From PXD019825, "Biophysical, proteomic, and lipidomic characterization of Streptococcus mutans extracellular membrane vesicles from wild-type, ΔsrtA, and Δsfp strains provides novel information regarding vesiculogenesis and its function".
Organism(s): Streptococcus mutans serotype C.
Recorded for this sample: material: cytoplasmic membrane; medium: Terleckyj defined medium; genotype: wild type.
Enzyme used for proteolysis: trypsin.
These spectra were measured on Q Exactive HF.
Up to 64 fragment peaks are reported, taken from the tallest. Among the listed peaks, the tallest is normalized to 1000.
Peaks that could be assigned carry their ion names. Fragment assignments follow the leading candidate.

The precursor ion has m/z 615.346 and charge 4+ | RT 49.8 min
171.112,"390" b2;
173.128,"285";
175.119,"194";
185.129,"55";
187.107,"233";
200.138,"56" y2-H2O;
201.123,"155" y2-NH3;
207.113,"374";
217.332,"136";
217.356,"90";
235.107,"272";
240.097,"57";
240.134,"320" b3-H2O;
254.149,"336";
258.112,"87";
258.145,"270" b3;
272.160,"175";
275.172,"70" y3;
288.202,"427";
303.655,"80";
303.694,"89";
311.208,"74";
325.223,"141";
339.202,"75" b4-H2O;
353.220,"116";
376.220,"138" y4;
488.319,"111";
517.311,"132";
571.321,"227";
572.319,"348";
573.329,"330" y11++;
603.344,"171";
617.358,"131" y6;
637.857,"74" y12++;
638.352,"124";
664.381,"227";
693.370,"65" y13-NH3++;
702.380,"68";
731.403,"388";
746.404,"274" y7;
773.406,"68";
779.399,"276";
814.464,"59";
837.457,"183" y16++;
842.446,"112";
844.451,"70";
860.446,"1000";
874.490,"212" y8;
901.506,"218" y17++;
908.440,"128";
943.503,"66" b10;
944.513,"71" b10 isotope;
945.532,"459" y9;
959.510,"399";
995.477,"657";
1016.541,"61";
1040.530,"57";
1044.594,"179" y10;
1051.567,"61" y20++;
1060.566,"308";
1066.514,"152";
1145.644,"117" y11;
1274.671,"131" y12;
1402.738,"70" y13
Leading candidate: GLSVATQKGTIQETVAKEQLTGAK
Estimated confidence: 90%
Mods: none
Intensity explained: 33%
Cleavages seen: 16 of 23
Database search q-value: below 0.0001
Source protein: Transporter substrate-binding domain-containing protein (IGS65_004050, A0AAX1K4K2)
Protein positions: 150-173
Neutral mass: 2457.355 Da
Residues the ladder does not order: G1-L2, A5-Q7, G9-T10, Q19-L20, G22-K24
Probably co-isolated: GLTVEQDTVLR/2 at m/z 615.84, with 175.119 -> y1, 272.160 -> b3, 288.202 -> y2, 488.319 -> y4, 603.344 -> y5, 731.403 -> y6, 860.446 -> y7, 959.510 -> y8, 1060.566 -> y9